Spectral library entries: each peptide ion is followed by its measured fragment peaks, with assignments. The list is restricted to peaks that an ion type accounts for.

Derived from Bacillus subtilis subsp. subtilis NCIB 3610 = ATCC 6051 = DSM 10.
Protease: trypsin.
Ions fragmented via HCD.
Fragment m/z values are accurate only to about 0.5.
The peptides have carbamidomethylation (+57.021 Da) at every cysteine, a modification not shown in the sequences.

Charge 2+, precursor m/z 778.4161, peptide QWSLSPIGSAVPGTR
287.11 26 a2
297.15 13 b2-H2O
315.23 18 b2 or y3-H2O
384.14 17 b3-H2O
402.17 9 b3
413.10 11 y4-NH3
430.21 53 y4
431.22 7 y4 iso1
477.82 7 y10^2
497.28 14 b4-H2O
529.21 8 y5
584.29 7 b5-H2O
585.25 11 b5-NH3
600.30 6 y6
687.26 11 y7
744.35 29 y8
745.35 7 y8 iso1
769.59 52 precursor-H2O^2
857.38 7 y9
954.50 100 y10
955.69 19 y10 iso1
1041.78 53 y11
1154.64 12 y12
Certainty: 99%

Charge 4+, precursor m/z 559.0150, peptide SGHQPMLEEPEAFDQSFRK
319.75 15 b6^2
409.02 49 y10^3
464.45 16 y7^2
499.69 15 y8^2
537.20 17 y4
555.33 15 y9-H2O^2
564.41 18 y9^2
613.03 100 y10^2
638.23 27 b6
665.29 23 y5
668.31 17 y11-H2O^2
780.30 19 y6
927.44 17 y7
998.47 24 y8
Certainty: 99%